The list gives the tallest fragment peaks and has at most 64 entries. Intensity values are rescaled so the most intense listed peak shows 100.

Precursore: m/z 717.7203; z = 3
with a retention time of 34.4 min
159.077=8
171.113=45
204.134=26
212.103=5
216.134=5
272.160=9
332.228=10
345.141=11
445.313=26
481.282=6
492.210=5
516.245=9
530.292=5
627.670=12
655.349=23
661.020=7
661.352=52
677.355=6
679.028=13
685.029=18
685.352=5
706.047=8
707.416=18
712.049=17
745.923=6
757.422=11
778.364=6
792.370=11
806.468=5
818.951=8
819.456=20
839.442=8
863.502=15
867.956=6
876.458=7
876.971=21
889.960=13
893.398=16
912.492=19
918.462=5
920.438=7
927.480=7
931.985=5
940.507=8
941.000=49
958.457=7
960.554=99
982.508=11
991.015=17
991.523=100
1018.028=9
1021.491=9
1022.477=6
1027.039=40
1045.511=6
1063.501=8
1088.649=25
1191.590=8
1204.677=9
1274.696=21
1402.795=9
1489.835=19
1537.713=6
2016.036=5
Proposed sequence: VATGADFSKADKPGVFDLKGK
Estimated confidence: high, 99%
Other possibilities: none in contention
Modifications: none
Theoretical neutral mass: 2150.1372 Da
Precursor mass error: +0.9 ppm
Explained intensity: 47%
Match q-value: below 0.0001
Taxon: Sordaria macrospora
Measured neutral mass: 2150.139 Da
Order not shown by the fragments: V1-A2, G4-A5, A10-D11, F16-D17, G20-K21
Fragment ions: 960.554: y9; 171.113: b2; 204.134: y2; 445.313: y4; 1088.649: y10; 1274.696: y12; 1489.835: y14; 707.416: y6; 712.049: prec-17(3+); 991.015: y19(2+); 863.502: y8; 982.508: y19-17(2+); 345.141: int(TGAD); 332.228: y3; 516.245: int(PGVFD); 1402.795: y13; 272.160: b3; 1018.028: y20-17(2+); 1191.590: b12; 818.951: y15(2+); 159.077: int(TG); 1063.501: b11; 940.507: y18(2+); 661.020: y19(3+); 876.458: y16(2+); 867.956: y16-17(2+); 1045.511: b11-18; 806.468: y7; 216.134: int(SK); 931.985: y18-17(2+)

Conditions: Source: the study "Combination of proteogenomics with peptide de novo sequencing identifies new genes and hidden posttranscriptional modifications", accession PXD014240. Sample: Sordaria macrospora. Sample conditions: strain: R19027 (wild type); genotype: wild type; genome: PRJNA391581; material: mycelium; time: 7 days; medium: BMM liquid medium; method: trypsin digestion, pH 8. The proteins were cleaved with trypsin.